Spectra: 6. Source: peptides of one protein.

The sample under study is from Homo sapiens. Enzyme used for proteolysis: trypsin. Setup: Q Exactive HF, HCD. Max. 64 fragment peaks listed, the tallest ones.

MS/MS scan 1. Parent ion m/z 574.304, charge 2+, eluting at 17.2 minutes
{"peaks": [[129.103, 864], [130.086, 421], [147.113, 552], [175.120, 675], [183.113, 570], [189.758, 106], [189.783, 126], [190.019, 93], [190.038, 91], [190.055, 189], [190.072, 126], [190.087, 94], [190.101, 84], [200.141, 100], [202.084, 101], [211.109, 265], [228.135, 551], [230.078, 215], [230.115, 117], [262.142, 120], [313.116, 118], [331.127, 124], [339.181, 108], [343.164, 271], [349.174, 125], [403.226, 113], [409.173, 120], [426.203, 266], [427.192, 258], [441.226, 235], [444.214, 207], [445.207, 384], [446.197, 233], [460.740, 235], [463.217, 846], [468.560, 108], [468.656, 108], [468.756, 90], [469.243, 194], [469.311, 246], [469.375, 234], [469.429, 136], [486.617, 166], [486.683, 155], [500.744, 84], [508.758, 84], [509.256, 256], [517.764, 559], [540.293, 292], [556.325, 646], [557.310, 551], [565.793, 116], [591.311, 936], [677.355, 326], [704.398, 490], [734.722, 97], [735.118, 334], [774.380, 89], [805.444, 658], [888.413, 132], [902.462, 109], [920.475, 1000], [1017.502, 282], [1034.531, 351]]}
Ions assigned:
920.475 → y8
591.311 → y5
129.103 → y1-H2O
463.217 → y4
805.444 → y7
517.764 → y9++
147.113 → y1
228.135 → b2
704.398 → y6
130.086 → y1-NH3
445.207 → y4-H2O
1017.502 → y9-NH3
343.164 → b3
426.203 → b4-H2O
211.109 → b2-NH3
460.740 → y8++
446.197 → y4-NH3
230.078 → ND internal
444.214 → b4
349.174 → y3
331.127 → NDT internal
262.142 → y2
313.116 → NDT-H2O internal
565.793 → precursor-NH3++
403.226 → y7++
902.462 → y8-H2O
202.084 → NS internal
200.141 → a2
508.758 → y9-H2O++
Peptide call: LNDTIKNSDK
P(correct): 99%

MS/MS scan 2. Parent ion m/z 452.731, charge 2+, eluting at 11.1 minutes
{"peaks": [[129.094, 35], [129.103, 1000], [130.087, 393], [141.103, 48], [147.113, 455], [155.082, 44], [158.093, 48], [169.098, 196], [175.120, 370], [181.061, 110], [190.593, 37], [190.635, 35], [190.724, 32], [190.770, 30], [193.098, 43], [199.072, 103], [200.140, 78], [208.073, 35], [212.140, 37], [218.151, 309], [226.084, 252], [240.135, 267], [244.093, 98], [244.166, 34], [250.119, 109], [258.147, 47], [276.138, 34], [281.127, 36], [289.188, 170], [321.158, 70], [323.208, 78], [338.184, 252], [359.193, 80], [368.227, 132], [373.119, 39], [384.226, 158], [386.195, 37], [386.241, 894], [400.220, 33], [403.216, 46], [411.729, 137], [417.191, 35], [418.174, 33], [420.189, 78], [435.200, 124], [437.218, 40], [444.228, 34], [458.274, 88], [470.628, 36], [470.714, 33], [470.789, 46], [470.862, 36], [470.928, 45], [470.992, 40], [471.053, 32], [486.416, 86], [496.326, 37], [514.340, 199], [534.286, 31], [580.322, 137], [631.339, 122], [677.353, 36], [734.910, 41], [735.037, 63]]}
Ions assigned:
129.103 → y1-H2O
386.241 → y4
147.113 → y1
130.087 → y1-NH3
218.151 → y2
240.135 → PAA internal
226.084 → b2-H2O
514.340 → y5
289.188 → y3
244.093 → b2
200.140 → y2-H2O
373.119 → b3-H2O
444.228 → M(ox)KPA internal
Peptide call: ENM(ox)KPAAK
P(correct): 99%

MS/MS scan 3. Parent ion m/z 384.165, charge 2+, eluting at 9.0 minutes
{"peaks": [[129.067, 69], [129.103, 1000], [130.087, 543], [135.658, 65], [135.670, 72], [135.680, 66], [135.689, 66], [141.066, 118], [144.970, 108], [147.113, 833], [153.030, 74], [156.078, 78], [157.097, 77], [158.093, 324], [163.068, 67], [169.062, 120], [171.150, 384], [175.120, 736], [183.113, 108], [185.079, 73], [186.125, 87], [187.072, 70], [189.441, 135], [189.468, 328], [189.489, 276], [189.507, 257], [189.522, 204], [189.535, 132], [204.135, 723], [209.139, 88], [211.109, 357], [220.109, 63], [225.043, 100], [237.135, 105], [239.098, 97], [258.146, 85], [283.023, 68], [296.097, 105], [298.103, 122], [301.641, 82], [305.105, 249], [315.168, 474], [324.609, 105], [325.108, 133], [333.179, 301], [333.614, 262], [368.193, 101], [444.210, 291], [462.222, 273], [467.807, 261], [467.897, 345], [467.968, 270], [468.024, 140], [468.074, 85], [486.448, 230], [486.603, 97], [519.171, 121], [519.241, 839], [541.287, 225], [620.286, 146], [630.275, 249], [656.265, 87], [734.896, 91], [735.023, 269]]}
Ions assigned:
129.103 → y1-H2O
519.241 → y5
147.113 → y1
204.135 → y2
130.087 → y1-NH3
315.168 → y3-H2O
333.179 → y3
444.210 → y4-H2O
462.222 → y4
620.286 → y6
186.125 → y2-H2O
301.641 → y6-H2O++
Peptide call: M(ox)TGEEGK
P(correct): 99%

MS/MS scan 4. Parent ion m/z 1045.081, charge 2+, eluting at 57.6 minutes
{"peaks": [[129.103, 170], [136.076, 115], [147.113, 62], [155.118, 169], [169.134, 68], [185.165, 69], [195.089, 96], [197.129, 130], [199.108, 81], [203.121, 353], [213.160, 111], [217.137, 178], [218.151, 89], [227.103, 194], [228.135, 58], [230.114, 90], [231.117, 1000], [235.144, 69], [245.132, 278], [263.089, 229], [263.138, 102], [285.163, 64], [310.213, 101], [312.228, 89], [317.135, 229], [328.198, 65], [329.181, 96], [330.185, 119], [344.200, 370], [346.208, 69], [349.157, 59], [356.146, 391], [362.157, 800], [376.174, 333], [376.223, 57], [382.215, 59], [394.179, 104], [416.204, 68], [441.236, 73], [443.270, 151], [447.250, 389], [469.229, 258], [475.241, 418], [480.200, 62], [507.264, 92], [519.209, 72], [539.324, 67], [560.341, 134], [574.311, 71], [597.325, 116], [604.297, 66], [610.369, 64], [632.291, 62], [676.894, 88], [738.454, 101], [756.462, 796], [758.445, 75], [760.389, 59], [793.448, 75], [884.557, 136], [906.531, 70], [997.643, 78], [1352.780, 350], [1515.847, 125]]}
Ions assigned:
231.117 → b2
362.157 → b3
756.462 → y7
475.241 → b4
356.146 → PEE internal
344.200 → MLV internal
203.121 → a2
1352.780 → y12
376.174 → MML internal
245.132 → ML internal
469.229 → PEEL internal
263.089 → MM internal
227.103 → PE internal
217.137 → ML-CO internal
129.103 → y1-H2O
884.557 → y8
560.341 → y5
197.129 → PV internal
1515.847 → y13
597.325 → PEELK internal
136.076 → immonium Y
213.160 → LV internal
263.138 → VY internal
310.213 → PVL internal
738.454 → y7-H2O
329.181 → y3-NH3
507.264 → MLVY internal
230.114 → TQ internal
218.151 → y2
676.894 → y12++
199.108 → PE-CO internal
997.643 → y9
519.209 → YPEE internal
574.311 → b5
235.144 → VY-CO internal
185.165 → LV-CO internal
346.208 → y3
169.134 → PV-CO internal
328.198 → y3-H2O
147.113 → y1
376.223 → LVY internal
Peptide call: VMMLVYPEELKPVLTQAK
P(correct): 99%

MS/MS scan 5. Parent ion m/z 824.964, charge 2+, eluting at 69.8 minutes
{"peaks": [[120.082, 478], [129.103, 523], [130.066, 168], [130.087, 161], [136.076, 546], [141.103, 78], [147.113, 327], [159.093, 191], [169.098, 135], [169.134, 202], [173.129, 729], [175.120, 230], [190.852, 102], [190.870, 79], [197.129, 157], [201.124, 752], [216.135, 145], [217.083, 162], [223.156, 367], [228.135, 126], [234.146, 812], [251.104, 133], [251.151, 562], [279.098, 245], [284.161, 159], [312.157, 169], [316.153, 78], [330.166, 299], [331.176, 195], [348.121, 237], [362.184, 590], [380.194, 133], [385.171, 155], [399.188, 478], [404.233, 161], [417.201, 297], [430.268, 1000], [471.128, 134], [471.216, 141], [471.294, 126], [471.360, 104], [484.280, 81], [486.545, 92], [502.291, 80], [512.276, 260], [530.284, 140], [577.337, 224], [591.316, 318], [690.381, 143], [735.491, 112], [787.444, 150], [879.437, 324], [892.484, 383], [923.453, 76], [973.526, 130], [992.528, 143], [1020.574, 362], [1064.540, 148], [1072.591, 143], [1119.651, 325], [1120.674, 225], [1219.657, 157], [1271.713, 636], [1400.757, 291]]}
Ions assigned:
430.268 → y4
234.146 → y2
201.124 → b2
173.129 → a2
129.103 → y1-H2O
120.082 → immonium F
399.188 → b4-H2O
892.484 → y8
1020.574 → y9
147.113 → y1
1119.651 → y10
330.166 → b3
417.201 → b4
512.276 → b5-H2O
577.337 → y5
169.134 → PV-CO internal
312.157 → b3-H2O
217.083 → ES internal
130.087 → y1-NH3
284.161 → PVS internal
1219.657 → b11
197.129 → PV internal
787.444 → y7-H2O
216.135 → y2-H2O
1072.591 → b10
530.284 → b5
973.526 → b9
502.291 → a5
316.153 → SEV internal
Peptide call: SLESIVKSEVFPVSK
P(correct): 99%

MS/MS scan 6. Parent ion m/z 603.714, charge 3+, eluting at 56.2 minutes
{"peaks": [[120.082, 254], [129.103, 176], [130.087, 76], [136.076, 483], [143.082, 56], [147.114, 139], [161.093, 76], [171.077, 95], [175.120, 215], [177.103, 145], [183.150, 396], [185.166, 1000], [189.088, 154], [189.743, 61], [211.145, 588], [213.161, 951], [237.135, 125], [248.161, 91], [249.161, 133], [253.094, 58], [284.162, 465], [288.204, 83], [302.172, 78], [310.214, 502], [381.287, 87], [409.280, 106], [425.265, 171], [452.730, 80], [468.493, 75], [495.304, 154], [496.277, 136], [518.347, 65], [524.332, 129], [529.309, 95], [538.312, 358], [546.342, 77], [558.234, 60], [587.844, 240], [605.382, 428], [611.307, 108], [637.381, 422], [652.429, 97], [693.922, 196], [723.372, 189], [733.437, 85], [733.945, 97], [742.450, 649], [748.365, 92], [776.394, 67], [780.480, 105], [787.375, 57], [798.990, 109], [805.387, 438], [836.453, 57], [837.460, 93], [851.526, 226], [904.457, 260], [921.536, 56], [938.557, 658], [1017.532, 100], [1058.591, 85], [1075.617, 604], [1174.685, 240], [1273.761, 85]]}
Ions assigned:
185.166 → a2
213.161 → b2
938.557 → y8
742.450 → y13++
1075.617 → y9
211.145 → IP internal
310.214 → VIP internal
637.381 → y11++
183.150 → IP-CO internal
538.312 → y9++
1174.685 → y10
587.844 → y10++
851.526 → y7
175.120 → y1
693.922 → y12++
425.265 → y3
495.304 → y13+++
524.332 → y4
237.135 → VH internal
798.990 → y14++
409.280 → PLVV internal
780.480 → y6
733.945 → y13-H2O++ 13C
652.429 → y5
529.309 → y9-H2O++
1273.761 → y11
733.437 → y13-H2O++
1058.591 → y9-NH3
288.204 → y2
546.342 → PLVVH internal
921.536 → y8-NH3
Peptide call: LVIPLVVHSAQKVHLR
P(correct): 99%

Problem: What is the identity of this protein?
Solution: Telomere-associated protein RIF1 (RIF1, Q5UIP0).